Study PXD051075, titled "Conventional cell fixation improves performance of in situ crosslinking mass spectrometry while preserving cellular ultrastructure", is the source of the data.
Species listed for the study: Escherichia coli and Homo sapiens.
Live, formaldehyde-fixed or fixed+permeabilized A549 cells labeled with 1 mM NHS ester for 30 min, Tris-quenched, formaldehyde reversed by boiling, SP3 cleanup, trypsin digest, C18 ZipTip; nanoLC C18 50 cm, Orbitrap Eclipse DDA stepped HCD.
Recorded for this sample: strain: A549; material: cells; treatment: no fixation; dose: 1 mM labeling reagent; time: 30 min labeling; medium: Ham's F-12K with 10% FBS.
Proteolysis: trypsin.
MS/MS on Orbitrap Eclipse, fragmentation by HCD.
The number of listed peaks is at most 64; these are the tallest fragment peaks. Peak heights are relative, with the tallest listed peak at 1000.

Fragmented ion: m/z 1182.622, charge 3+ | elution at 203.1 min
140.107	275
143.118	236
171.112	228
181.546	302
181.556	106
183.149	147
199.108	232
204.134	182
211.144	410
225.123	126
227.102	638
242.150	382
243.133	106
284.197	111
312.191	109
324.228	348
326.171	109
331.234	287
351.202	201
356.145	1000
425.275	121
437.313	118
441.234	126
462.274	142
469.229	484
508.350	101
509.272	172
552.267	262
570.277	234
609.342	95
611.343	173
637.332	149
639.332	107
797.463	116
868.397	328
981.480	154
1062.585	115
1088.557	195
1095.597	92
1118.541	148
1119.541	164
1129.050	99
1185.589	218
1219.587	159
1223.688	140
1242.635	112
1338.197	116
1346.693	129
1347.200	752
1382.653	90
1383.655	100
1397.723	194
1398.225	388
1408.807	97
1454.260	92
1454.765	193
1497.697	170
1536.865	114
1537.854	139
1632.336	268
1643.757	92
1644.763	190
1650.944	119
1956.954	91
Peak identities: int(PEE) 356.145, y24^2+ 1347.200, int(LPEE) 469.229, y25^2+ iso1 1398.225, int(LLP) 324.228, y9 868.397, a2 143.118, int(PEELT) 570.277, b2 171.112, y21^2+ 1185.589, y3 351.202, y25^2+ 1397.723, y26^2+ iso1 1454.765, y2 204.134, a6 611.343, y5 509.272, y11 iso1 1119.541, y12 1219.587, y10 981.480, y7 637.332, y11 1118.541, int(ELTP) 441.234, int(LTPL) 425.275, int(PLIL) 437.313, y24-H2O^2+ 1338.197, b3 284.197, int(LTP) 312.191, b6 639.332, int(PLILA) 508.350, y13 iso1 1383.655, y20^2+ 1129.050, y15 1643.757, y26^2+ 1454.260, y17 1956.954, y13 1382.653
Matches:
1) GLLPEELTPLILATQK(+57.02)QFNYTHIC(+57.02)AGASAFGK (moderate)
Neutral mass: 3544.844 Da